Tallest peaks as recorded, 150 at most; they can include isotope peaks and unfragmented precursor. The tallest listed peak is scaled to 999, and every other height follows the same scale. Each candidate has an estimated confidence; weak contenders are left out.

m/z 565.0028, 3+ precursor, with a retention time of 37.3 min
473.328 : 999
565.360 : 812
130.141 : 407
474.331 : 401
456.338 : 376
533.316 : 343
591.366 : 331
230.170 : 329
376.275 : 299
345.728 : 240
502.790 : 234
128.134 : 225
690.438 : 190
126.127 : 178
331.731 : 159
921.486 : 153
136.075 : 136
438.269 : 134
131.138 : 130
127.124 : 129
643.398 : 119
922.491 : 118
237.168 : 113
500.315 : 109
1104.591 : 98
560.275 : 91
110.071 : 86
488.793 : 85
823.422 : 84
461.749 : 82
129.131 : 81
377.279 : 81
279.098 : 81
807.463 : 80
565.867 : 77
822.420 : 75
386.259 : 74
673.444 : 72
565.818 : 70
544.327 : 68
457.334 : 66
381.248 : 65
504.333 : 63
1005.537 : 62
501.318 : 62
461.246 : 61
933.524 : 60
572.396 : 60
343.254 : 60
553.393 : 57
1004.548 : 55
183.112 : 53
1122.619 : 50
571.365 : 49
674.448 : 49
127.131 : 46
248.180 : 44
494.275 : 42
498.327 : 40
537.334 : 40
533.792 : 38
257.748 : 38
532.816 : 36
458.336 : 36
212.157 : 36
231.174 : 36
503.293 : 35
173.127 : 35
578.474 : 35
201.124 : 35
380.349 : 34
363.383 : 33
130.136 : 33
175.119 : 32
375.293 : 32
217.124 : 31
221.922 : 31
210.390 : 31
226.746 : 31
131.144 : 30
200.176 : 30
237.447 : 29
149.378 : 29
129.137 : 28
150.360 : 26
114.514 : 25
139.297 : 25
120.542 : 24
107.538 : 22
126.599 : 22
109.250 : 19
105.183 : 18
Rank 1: VK[TMT6plex]GEYDVTVPK[TMT6plex] (near certain, 99%)
Modified residues: a TMT 6/10/11-plex tag on K2 and a TMT 6/10/11-plex tag on K11
Calculated mass: 1691.9864 Da
Share of listed intensity explained: 45%
Bond coverage: 7 of 10
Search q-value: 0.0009
Protein: AHNAK nucleoprotein (AHNAK, A0ABI8ARF9)
Measured neutral mass: 1691.987 Da
Order not shown by the fragments: V1-K2, G3-E4, Y5-D6
Explained peaks:
ion	m/z
reporter ion	126.127
reporter ion	127.124
reporter ion	127.131
reporter ion	128.134
reporter ion	129.131
reporter ion	129.137
reporter ion	130.136
reporter ion	130.141
reporter ion	131.138
reporter ion	131.144
immonium Y	136.075
tag ion	230.170
tag ion 13C	231.174
y(2) 2+	237.168
y(1)	376.275
y(1) 13C	377.279
b(2)	457.334
b(2) 13C	458.336
b(6) 2+	461.246
y(2)	473.328
y(2) 13C	474.331
internal K[TMT6plex]GE	544.327
y(3)	572.396
b(4)	643.398
y(4)	673.444
y(4) 13C	674.448
b(6)	921.486
b(6) 13C	922.491

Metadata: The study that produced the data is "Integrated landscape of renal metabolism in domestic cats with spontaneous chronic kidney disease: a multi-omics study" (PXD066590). The specimen is from Felis catus. Recorded for this sample: material: kidney medulla. Digestion: trypsin. The data come from Orbitrap Fusion Lumos.